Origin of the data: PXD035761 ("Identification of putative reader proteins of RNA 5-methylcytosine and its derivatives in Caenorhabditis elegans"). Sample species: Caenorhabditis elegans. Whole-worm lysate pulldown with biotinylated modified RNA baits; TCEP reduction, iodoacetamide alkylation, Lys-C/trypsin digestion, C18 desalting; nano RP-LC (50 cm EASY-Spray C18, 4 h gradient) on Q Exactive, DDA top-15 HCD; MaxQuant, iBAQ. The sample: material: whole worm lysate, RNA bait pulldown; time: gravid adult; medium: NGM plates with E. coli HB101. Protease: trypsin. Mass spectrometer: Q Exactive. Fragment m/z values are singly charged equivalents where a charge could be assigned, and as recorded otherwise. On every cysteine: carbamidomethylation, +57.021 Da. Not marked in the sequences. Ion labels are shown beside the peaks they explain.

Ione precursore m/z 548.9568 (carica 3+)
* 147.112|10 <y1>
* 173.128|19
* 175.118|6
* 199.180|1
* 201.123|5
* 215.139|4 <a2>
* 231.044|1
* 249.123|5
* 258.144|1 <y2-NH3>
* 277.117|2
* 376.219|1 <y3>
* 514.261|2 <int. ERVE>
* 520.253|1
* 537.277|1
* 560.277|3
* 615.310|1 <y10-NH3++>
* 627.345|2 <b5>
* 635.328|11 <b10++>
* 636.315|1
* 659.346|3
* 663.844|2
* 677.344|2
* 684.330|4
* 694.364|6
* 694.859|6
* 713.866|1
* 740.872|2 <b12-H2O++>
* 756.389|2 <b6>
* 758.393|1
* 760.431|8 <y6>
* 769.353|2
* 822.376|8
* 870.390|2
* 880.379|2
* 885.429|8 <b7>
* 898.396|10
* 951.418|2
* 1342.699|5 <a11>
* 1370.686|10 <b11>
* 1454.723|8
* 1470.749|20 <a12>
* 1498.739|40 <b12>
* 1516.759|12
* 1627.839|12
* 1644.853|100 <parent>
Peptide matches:
  LERVEEELRDTQK, probability 99%
Mods: none
Chemical formula: C68H117N21O26
Error: +0.4 ppm
Matched intensity: 64%
Backbone bonds with an ion: 6 of 12
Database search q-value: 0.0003
Source protein: Tropomyosin isoforms a/b/d/f (lev-11, Q22866)
Location: 36-48